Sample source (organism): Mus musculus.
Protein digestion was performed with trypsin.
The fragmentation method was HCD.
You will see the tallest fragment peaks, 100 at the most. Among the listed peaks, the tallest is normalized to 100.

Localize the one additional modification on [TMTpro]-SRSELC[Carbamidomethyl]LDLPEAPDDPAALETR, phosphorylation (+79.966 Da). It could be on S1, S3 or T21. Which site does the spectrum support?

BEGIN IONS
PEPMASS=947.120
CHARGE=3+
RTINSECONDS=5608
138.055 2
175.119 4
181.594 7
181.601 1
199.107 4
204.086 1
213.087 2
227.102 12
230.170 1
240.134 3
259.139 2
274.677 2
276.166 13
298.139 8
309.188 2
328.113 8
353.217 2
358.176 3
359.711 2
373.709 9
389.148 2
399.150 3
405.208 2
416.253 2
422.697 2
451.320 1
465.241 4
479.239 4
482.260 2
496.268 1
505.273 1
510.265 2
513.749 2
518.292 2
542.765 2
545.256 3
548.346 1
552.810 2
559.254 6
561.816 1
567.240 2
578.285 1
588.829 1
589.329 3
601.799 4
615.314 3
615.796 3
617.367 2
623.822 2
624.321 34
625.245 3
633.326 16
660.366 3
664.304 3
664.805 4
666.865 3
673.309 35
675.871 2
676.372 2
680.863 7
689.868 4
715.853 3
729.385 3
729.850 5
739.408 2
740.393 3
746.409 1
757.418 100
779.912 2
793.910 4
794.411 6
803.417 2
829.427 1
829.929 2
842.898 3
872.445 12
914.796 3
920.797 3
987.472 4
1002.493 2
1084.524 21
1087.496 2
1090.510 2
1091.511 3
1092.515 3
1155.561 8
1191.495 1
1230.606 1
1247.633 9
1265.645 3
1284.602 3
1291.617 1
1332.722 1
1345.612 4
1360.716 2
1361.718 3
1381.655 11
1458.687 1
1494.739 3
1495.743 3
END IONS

Checked against b2 2+ at 274.677 and b2 at 548.346: S3 fits, no fit for S1. b8 2+ at 673.309, y7 at 757.418 and y10 at 1084.524: consistent with S3, not with T21. The modified residue is S3: [TMTpro]-SRS[Phospho]ELC[Carbamidomethyl]LDLPEAPDDPAALETR.

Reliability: 0.95
Fragment ions: {"y1": 175.119, "internal PE-CO": 199.107, "internal PD": 213.087, "internal PE": 227.102, "internal PAA": 240.134, "y2-NH3": 259.139, "b2 2+": 274.677, "y2": 276.166, "internal PEA": 298.139, "b3-H3PO4 2+": 309.188, "internal PDD": 328.113, "internal PAAL": 353.217, "b3 2+": 358.176, "b4-H3PO4 2+": 373.709, "internal C[Carbamidomethyl]LD": 389.148, "internal APDD": 399.150, "y3": 405.208, "b4 2+": 422.697, "b5 2+": 479.239, "internal PAALE": 482.260, "b6-H3PO4 2+": 510.265, "y4": 518.292, "y10 2+": 542.765, "b2": 548.346, "b6 2+": 559.254, "internal PDDPAA": 567.240, "y11 2+": 578.285, "y5": 589.329, "b7 2+": 615.796, "b3-H3PO4": 617.367, "b8-H3PO4 2+": 624.321, "internal PEAPDD": 625.245, "y6": 660.366, "b8-H2O 2+": 664.304, "b8-H2O 2+ isotope": 664.805, "b8 2+": 673.309, "b9-H3PO4 2+": 680.863, "b10-H3PO4 2+": 729.385, "b9 2+": 729.850, "y7-H2O": 739.408, "y7-NH3": 740.393, "b4-H3PO4": 746.409, "y7": 757.418, "b11-H3PO4 2+": 793.910, "b11-H3PO4 2+ isotope": 794.411, "b12-H3PO4 2+": 829.427, "b12-H3PO4 2+ isotope": 829.929, "b11 2+": 842.898, "y8": 872.445, "y9": 987.472, "y10": 1084.524, "y11": 1155.561, "b8-H3PO4": 1247.633, "y12": 1284.602, "b8": 1345.612, "b9-H3PO4": 1360.716, "b9-H3PO4 isotope": 1361.718, "y13": 1381.655, "b9": 1458.687, "y14": 1494.739, "y14 isotope": 1495.743}